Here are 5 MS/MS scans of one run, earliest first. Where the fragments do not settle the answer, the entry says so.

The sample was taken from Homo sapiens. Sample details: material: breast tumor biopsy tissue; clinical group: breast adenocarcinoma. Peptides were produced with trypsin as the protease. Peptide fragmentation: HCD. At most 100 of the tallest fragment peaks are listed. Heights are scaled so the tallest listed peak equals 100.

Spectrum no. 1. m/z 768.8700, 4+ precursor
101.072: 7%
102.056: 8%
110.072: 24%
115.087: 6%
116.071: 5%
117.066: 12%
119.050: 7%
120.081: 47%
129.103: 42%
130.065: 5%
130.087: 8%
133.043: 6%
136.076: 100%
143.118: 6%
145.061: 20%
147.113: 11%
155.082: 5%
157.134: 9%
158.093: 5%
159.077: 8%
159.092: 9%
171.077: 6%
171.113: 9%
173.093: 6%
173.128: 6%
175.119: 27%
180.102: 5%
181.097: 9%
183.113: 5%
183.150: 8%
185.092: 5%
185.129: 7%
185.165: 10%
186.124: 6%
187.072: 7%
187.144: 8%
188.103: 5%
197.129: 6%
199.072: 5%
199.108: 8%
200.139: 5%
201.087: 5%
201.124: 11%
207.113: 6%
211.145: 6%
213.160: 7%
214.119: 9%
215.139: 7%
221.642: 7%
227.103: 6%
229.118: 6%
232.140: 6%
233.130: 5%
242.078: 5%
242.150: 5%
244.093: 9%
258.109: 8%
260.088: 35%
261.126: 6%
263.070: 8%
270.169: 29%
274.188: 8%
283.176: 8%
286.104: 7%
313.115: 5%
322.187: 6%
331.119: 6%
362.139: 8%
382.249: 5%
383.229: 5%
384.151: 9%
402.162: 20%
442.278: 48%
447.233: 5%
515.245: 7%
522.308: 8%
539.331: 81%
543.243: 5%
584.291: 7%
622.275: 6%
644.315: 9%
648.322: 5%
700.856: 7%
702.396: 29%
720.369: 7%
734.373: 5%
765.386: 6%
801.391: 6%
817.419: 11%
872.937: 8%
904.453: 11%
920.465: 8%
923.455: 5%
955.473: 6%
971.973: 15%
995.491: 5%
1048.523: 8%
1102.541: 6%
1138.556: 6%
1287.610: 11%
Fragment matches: y1 +R 175.119, y2 +G 232.140, y5 +TGG 447.233, y6 +H 584.291, y10 955.473, y11 +F 1102.541, y14 +GGA 1287.610, y14++ 644.315, y15++ +I 700.856, y16++ +E 765.386, y20++ 923.455, y21++ +P 971.973, y21+++ 648.322, b2 +GS 145.061, b3 +D 260.088, y1-NH3 158.093, b3-H2O 242.078, a2 117.066, int. GGE 244.093, int. GAE 258.109, int. PTSGAE 543.243, imm(E) 102.056, imm(H) 110.072, imm(F) 120.081, imm(C(cam)) 133.043
Top hit: GSDC(cam)GIVNVNIPTSGAEIGGAFGGEKHTGGGR isolated at M+1
Reliability: 70%
Alternatives: GSDC(cam)GIVN(deam)VNIPTSGAEIGGAFGGEKHTGGGR - 10%; GSDC(cam)GIVNVN(deam)IPTSGAEIGGAFGGEKHTGGGR - 10%
Protein's organism: Homo sapiens

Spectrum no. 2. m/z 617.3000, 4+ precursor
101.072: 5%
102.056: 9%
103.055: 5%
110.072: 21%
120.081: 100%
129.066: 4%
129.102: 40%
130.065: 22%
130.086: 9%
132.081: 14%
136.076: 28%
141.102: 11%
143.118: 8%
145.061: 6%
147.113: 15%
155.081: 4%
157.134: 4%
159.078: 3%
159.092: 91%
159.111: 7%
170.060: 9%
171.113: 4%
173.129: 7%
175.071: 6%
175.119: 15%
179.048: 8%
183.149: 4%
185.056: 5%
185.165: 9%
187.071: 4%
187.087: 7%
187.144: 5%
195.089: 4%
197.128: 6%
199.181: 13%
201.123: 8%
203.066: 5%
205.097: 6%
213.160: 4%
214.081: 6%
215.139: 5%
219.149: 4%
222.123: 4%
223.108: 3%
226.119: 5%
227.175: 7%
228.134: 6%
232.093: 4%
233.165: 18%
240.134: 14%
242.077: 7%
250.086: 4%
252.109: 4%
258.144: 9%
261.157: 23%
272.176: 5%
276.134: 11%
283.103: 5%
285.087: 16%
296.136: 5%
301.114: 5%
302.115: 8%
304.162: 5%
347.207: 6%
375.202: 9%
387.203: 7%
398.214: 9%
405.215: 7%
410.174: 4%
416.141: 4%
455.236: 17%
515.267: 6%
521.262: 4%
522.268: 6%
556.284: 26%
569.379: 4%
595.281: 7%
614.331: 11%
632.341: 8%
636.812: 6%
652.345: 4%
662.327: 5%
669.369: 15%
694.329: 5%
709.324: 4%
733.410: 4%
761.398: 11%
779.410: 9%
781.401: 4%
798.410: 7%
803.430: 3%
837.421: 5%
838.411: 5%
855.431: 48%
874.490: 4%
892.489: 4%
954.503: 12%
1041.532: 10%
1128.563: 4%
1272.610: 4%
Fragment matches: y1 +K 147.113, y2 +N 261.157, y3 +H 398.214, y4 +G 455.236, y5 +T 556.284, y6 +I 669.369, y7 +E 798.410, y8 +G 855.431, y9 +V 954.503, y10 +S 1041.532, y11 +S 1128.563, y13 +SG 1272.610, y13++ 636.812, y14++ +D 694.329, b2 +EK 258.144, b3 +F 405.215, b6 +GAV 632.341, b7 +F 779.410, b8 +L 892.489, y1-H2O 129.102, y1-NH3 130.086, y6-NH3 652.345, y8-H2O 837.421, y8-NH3 838.411, b2-H2O 240.134, b3-H2O 387.203, b4-NH3++ 223.108, b6-H2O 614.331, b7-H2O 761.398, b8-H2O 874.490, a1 102.056, int. GA-CO 101.072, int. GA 129.066, int. AV-CO 143.118, int. SG 145.061, int. TG 159.078, int. AV 171.113, int. SS 175.071, int. DS-H2O 185.056, int. GE 187.071, int. IT-CO 187.144, int. GH 195.089, int. IT-H2O 197.128, int. DS 203.066, int. FG 205.097, int. SGS-H2O 214.081, int. IT 215.139, int. GAV 228.134, int. SGS 232.093, int. HN 252.109, int. FGA 276.134, int. TGH 296.136, int. WD 302.115, int. FGAV 375.202, imm(H) 110.072, imm(F) 120.081, imm(W) 159.092
Top hit: EKFGAVFLWDSGSSVGEITGHNK isolated at M+1
Reliability: 90%
Bond coverage: 18 of 22; Protein's organism: Homo sapiens

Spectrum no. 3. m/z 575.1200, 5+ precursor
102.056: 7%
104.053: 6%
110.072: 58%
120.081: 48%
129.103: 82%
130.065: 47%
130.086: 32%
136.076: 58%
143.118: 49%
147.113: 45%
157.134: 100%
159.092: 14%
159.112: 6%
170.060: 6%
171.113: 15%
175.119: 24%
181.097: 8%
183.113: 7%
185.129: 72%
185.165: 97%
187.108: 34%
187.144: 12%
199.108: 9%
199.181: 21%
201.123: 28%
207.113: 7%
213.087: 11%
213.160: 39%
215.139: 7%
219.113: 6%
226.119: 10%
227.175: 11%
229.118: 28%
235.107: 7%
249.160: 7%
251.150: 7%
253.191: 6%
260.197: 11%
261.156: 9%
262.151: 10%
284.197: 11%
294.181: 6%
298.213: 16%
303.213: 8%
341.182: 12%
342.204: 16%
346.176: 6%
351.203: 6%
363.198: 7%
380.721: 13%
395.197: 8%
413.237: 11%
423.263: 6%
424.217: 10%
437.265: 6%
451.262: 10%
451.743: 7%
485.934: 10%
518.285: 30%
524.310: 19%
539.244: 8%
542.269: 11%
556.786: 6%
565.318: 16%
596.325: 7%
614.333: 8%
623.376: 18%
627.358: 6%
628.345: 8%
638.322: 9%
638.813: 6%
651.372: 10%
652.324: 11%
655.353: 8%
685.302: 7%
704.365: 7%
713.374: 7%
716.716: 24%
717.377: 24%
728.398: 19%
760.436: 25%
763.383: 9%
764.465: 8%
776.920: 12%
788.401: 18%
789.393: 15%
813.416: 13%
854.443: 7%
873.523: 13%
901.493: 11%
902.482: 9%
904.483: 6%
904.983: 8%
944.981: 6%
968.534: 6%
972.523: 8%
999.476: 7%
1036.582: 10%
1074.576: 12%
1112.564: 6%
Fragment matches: y1 +K 147.113, y2 +I 260.197, y3 +Y 423.263, y4 +T 524.310, y5 +V 623.376, y6 +H 760.436, y6++ 380.721, y7 +I 873.523, y7++ 437.265, y8 +Y 1036.582, y15++ 904.483, y16++ +K 968.534, y18++ +PD 1074.576, y18+++ 716.716, b2 +VL 213.160, b3 +A 284.197, y1-H2O 129.103, y1-NH3 130.086, a2 185.165, int. LAL 298.213, int. PDK 341.182, int. LLD 342.204, int. ALLD 413.237, imm(E) 102.056, imm(H) 110.072, imm(Y) 136.076, y15++ isotope 904.983
Top hit: VLALLDVPDKSQEKADLYIHVTYIK
Reliability: 99%
Bond coverage: 13 of 24; Protein's organism: Homo sapiens

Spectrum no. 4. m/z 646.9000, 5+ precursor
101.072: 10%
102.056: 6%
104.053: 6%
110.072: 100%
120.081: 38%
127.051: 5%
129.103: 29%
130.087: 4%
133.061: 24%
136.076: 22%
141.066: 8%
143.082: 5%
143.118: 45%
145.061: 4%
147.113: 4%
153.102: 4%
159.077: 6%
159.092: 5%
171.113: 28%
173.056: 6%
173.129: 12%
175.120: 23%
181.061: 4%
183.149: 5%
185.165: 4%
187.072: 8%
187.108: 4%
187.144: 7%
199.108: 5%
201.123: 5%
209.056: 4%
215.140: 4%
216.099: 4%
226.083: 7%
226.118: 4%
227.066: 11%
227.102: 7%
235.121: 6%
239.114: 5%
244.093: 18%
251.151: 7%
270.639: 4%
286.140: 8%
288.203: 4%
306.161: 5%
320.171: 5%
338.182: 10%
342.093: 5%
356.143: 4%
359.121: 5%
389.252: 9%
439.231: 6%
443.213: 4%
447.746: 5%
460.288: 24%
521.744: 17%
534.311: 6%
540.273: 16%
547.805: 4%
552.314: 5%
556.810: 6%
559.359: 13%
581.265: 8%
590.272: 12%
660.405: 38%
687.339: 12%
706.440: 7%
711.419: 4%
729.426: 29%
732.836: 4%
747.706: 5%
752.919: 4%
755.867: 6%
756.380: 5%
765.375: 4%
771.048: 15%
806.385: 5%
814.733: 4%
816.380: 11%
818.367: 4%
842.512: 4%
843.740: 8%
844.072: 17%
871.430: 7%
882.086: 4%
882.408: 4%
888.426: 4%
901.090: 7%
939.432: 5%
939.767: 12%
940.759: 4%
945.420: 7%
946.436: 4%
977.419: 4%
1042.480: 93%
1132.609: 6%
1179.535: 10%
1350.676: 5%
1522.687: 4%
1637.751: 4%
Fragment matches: y1 +R 175.120, y2 +M 306.161, y3 +H 443.213, y4 +P 540.273, y4++ 270.639, y5 +F 687.339, y6 +E 816.380, y7 +E 945.420, y8 +P 1042.480, y8++ 521.744, y9 +H 1179.535, y9++ 590.272, y12++ +AFL 755.867, y13++ +T 806.385, y19+++ 771.048, y20+++ +M 814.733, y21+++ +S 843.740, y22+++ +D 882.086, y23+++ +G 901.090, y24+++ +D 939.432, b2 +VA 171.113, b3 +D 286.140, y9-H2O++ 581.265, b2-H2O 153.102, a2 143.118, int. DG-CO 145.061, int. AD-CO 159.077, int. DG 173.056, int. AD 187.072, int. LT-CO 187.144, int. PE-CO 199.108, int. LT 215.140, int. DQ-CO 216.099, int. PE 227.102, int. HP 235.121, int. DQ 244.093, int. LH 251.151, int. PEE 356.143, int. DQD 359.121, imm(Q) 101.072, imm(E) 102.056, imm(M) 104.053, imm(H) 110.072, imm(F) 120.081, y21+++ isotope 844.072, y24+++ isotope 939.767
Top hit: VADQDGDSMATREELTAFLHPEEFPHMR isolated at M+1
Reliability: 90%
Bond coverage: 19 of 27; Protein's organism: Homo sapiens

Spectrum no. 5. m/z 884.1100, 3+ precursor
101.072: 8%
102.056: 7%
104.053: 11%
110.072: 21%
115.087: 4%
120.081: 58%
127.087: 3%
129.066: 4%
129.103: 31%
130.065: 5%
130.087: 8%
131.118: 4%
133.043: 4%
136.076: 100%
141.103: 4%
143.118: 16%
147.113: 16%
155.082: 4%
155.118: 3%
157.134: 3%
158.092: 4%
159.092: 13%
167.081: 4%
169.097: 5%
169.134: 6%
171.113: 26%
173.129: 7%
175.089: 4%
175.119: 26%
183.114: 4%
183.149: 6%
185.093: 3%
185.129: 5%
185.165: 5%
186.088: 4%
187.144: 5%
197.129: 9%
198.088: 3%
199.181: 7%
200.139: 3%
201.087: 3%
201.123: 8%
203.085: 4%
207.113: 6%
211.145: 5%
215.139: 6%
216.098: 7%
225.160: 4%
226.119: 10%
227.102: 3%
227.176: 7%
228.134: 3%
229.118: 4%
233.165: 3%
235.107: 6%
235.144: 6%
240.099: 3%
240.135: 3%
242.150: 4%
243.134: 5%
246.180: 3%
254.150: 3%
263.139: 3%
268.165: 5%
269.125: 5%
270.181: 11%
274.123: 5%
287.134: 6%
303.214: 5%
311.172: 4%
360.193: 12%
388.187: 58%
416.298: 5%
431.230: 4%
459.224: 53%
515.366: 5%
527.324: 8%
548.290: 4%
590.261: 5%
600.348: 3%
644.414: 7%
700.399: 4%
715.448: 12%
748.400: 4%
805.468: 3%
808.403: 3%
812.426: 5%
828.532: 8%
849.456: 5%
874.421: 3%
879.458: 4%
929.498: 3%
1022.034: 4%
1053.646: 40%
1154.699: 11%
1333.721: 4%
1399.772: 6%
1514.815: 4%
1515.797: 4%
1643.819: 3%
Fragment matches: y1 +R 175.119, y2 +K 303.214, y3 +I 416.298, y4 +V 515.366, y5 +E 644.414, y6 +A 715.448, y7 +L 828.532, y9 +PQ 1053.646, y9++ 527.324, y10 +T 1154.699, y13 +GGM 1399.772, y13++ 700.399, y14 +D 1514.815, y15 +E 1643.819, y17++ +TL 929.498, y19++ +AN 1022.034, b2 +Q(deam)L 243.134, y1-NH3 158.092, y3-NH3++ 200.139, b3-H2O 388.187, b4-H2O 459.224, b5-H2O 590.261, a1 102.056, a2 215.139, int. LA-CO 157.134, int. AM-CO 175.089, int. LA 185.129, int. AN 186.088, int. NT-H2O 198.088, int. AE 201.087, int. EV-CO 201.123, int. AM 203.085, int. YA-CO 207.113, int. NT 216.098, int. PQ 226.119, int. EV 229.118, int. YA 235.107, int. QL 242.150, int. ANT-H2O 269.125, int. AMA 274.123, int. ANT 287.134, imm(Q) 101.072, imm(M) 104.053, imm(Y) 136.076
Top hit: Q(deam)LYAMANTLEDGGMTPQLAEVIKR
Reliability: 95%
Bond coverage: 15 of 23; Protein's organism: Homo sapiens